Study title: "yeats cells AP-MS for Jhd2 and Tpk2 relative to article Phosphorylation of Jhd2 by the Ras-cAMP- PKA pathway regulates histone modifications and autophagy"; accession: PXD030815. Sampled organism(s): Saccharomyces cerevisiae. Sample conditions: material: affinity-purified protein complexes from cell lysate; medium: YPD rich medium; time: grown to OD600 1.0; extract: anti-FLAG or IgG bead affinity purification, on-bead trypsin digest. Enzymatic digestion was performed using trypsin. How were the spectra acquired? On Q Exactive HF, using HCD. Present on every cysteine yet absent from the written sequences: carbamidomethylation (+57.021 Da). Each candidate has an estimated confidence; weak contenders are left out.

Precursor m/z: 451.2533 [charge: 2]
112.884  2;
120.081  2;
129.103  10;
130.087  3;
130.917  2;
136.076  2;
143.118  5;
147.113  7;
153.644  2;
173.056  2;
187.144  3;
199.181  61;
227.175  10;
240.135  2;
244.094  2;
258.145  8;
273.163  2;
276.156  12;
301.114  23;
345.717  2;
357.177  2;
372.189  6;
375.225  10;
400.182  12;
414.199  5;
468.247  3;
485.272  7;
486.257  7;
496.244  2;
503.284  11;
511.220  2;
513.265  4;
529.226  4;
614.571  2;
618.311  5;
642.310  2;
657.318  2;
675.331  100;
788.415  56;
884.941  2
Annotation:
- 147.113: y1+
- 276.156: y2+
- 375.225: y3+
- 503.284: y4+
- 618.311: y5+
- 675.331: y6+
- 788.415: y7+
- 227.175: b2+
- 129.103: y1-H2O+
- 130.087: y1-NH3+
- 258.145: y2-H2O+
- 485.272: y4-H2O+
- 486.257: y4-NH3+
- 657.318: y6-H2O+
- 199.181: a2+
- 173.056: internal GD
- 244.094: internal DQ
- 301.114: internal GDQ
- 357.177: internal QVE
- 400.182: internal GDQV
- 414.199: internal LGDQ
What it could be:
1. ILGDQVEK, 99%
PTMs: none
Chemical formula: C39H68N10O14
Theoretical neutral mass: 900.4916 Da
Share of listed intensity explained: 88%
Bonds covered: 7 of 7
Residues whose order the peaks leave open: none